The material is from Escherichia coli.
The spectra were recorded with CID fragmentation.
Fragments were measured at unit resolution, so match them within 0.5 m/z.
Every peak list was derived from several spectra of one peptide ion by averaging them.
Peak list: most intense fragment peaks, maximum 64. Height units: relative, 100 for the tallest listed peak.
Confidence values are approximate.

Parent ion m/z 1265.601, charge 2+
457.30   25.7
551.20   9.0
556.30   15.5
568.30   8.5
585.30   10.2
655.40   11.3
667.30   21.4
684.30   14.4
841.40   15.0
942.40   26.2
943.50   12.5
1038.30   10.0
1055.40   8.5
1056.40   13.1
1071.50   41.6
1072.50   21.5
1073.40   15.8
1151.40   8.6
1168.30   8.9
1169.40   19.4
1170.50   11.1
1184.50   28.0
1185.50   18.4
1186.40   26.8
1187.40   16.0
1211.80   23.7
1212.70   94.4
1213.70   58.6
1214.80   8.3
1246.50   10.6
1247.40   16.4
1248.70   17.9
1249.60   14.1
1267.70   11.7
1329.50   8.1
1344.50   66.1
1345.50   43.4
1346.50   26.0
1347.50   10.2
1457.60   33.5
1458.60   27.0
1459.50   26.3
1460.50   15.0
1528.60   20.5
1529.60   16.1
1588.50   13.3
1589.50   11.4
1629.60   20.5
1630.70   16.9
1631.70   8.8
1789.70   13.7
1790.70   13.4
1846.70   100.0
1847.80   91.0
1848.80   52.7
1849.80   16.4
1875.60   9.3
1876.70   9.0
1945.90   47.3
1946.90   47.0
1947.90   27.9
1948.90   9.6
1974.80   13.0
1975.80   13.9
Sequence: NQDGAVVGC[+57.0215]TALC[+57.0215]IETGEVVYFK, very strong, 99%
Modifications: carbamidomethylation on C9 and carbamidomethylation on C13; Elemental formula: C109H172N28O37S2; Backbone bonds with an ion: 13 of 22; Taxon: Escherichia coli; Order taken from the database: N1-V6, G17-E18, V20-K23
Peak annotations: y4 556.30, y5 +V 655.40, y7 +GE 841.40, y8 +T 942.40, y9 +E 1071.50, y10 +I 1184.50, y11 +C[+57.0215] 1344.50, y12 +L 1457.60, y13 +A 1528.60, y14 +T 1629.60, y15 +C[+57.0215] 1789.70, y16 +G 1846.70, y17 +V 1945.90, b7 684.30, b12 1186.40, b13 +C[+57.0215] 1346.50, b15 +IE 1588.50, b18 +TGE 1875.60, b19 +V 1974.80, b7-NH3 667.30, b11-H2O 1055.40, b11-NH3 1056.40, b12-NH3 1169.40, b13-NH3 1329.50, y8 iso1 943.50, y9 iso1 1072.50, b12-NH3 iso1 1170.50, y10 iso1 1185.50, b12 iso1 1187.40, y11 iso1 1345.50, b13 iso1 1347.50, y12 iso1 1458.60, y13 iso1 1529.60, b15 iso1 1589.50, y14 iso1 1630.70, y15 iso1 1790.70, y16 iso1 1847.80, b18 iso1 1876.70, y17 iso1 1946.90, b19 iso1 1975.80